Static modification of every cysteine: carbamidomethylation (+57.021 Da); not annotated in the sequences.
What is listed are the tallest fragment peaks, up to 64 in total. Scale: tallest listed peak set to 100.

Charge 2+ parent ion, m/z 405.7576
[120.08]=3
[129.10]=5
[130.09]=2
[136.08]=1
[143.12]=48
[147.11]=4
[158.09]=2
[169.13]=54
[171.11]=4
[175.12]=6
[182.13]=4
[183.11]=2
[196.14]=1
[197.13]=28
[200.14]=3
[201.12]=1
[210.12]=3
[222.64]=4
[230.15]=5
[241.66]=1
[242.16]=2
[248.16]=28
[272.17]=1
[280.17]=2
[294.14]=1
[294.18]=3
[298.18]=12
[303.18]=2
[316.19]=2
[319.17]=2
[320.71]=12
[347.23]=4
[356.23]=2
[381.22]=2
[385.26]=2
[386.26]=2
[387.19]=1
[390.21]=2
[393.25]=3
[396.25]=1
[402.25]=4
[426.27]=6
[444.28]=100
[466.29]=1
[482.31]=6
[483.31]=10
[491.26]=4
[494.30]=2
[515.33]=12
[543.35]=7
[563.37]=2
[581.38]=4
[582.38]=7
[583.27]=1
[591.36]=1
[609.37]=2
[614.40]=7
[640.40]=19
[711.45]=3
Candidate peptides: {"GIPVPVTK": "99%"}
Calculated monoisotopic mass: 809.5011 Da | Precursor mass error: -0.5 ppm | Explained intensity: 76% | Cleavages seen: 6 of 7 | Order not shown by the fragments: G1-I2
Matched peaks:
[120.08]=3 <?>
[129.10]=5 <y1-18>
[130.09]=2 <y1-17>
[136.08]=1 <?>
[143.12]=48 <a2>
[147.11]=4 <y1>
[158.09]=2 <?>
[169.13]=54 <internal PV-28>
[171.11]=4 <b2>
[175.12]=6 <?>
[182.13]=4 <?>
[183.11]=2 <internal VT-18>
[196.14]=1 <?>
[197.13]=28 <internal PV>
[200.14]=3 <?>
[201.12]=1 <internal VT>
[210.12]=3 <?>
[222.64]=4 <y4^2+>
[230.15]=5 <y2-18>
[241.66]=1 <?>
[242.16]=2 <?>
[248.16]=28 <y2>
[272.17]=1 <?>
[280.17]=2 <internal PVT-18>
[294.14]=1 <?>
[294.18]=3 <internal PVP>
[298.18]=12 <internal PVT>
[303.18]=2 <?>
[316.19]=2 <?>
[319.17]=2 <?>
[320.71]=12 <y6^2+>
[347.23]=4 <y3>
[356.23]=2 <?>
[381.22]=2 <?>
[385.26]=2 <?>
[386.26]=2 <?>
[387.19]=1 <?>
[390.21]=2 <?>
[393.25]=3 <internal PVPV>
[396.25]=1 <?>
[402.25]=4 <?>
[426.27]=6 <y4-18>
[444.28]=100 <y4>
[466.29]=1 <?>
[482.31]=6 <?>
[483.31]=10 <?>
[491.26]=4 <?>
[494.30]=2 <internal PVPVT>
[515.33]=12 <?>
[543.35]=7 <y5>
[563.37]=2 <?>
[581.38]=4 <?>
[582.38]=7 <?>
[583.27]=1 <?>
[591.36]=1 <?>
[609.37]=2 <?>
[614.40]=7 <?>
[640.40]=19 <y6>
[711.45]=3 <?>
Likely co-fragmented peptide: EIRPIITASGR, charge 3, m/z 404.91; its peaks: 175.12 is y1 | 319.17 is y3 | 390.21 is y4 | 491.26 is y5 | 609.37 is b5

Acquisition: The sample analysed here came from Moorella thermoacetica ATCC 39073. Experimental condition: strain: ATCC 39073. The enzyme used for digestion was trypsin. Instrument: Orbitrap Fusion Lumos; fragmentation: HCD.